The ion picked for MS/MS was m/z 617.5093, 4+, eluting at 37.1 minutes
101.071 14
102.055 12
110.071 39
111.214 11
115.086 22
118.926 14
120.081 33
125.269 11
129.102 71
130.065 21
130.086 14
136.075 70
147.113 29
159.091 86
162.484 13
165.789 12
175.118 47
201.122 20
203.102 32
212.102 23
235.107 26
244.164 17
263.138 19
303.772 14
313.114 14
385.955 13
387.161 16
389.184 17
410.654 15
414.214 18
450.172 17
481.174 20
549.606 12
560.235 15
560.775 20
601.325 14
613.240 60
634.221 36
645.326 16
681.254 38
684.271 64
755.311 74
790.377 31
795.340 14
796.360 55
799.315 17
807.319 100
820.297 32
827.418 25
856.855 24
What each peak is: 175.118 (y1); 450.172 (y3); 613.240 (y4); 684.271 (y5); 755.311 (y6); 387.161 (b3); 634.221 (b5); 820.297 (b6); 410.654 (b6 2+); 807.319 (b13 2+); 856.855 (b14 2+); 235.107 (internal AY); 481.174 (internal HNND); 102.055 (Imm-E); 110.071 (Imm-H); 136.075 (Imm-Y); 159.091 (Imm-W)
Likeliest peptide: RDDC[Carbamidomethyl]SWIAEHNNDVAAYC[Carbamidomethyl]DR (0.90)
PTMs: carbamidomethylation on C4 and carbamidomethylation on C18; Chemical formula: C100H147N33O37S2; Monoisotopic mass: 2466.0077 Da; Matched intensity: 51%; Backbone bonds with an ion: 9 of 19; From protein: Uncharacterized protein LOC116305581 (LOC116305581, A0A6P8J0A0); Location: 90-109; Precursor neutral mass: 2466.008 Da; Cleavage: one end was not made by the enzyme

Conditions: organism=Actinia fragacea. SDT lysis with sonication (tissues homogenised), FASP with trypsin digestion, C18 desalting; nano-LC-MS/MS on PepMap C18 column, Q Exactive HF, positive mode, data-dependent top-15 acquisition. Peptides were generated by digestion with trypsin. The peptides were measured on Q Exactive HF.